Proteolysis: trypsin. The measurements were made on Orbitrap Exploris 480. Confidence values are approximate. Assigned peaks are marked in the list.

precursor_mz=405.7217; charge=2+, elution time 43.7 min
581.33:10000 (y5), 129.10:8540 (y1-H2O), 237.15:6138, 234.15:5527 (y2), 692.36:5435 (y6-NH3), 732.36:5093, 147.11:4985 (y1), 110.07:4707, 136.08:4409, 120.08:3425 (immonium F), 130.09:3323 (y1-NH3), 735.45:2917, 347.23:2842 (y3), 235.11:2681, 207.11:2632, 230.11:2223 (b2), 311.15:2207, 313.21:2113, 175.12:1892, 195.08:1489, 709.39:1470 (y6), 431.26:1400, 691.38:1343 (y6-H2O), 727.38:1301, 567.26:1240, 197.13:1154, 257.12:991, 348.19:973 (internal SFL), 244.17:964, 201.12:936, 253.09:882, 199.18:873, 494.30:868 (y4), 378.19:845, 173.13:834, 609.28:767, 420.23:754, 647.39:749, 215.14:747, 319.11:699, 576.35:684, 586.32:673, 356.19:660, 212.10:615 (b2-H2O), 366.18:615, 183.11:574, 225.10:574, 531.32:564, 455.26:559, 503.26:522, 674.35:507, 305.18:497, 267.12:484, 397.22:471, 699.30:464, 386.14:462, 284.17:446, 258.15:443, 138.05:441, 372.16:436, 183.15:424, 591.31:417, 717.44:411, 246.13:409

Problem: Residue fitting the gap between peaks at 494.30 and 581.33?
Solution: The difference is 87.03, which corresponds to serine (S), residue mass 87.03.

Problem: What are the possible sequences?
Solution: TQSFLSK
Confidence in the match: very high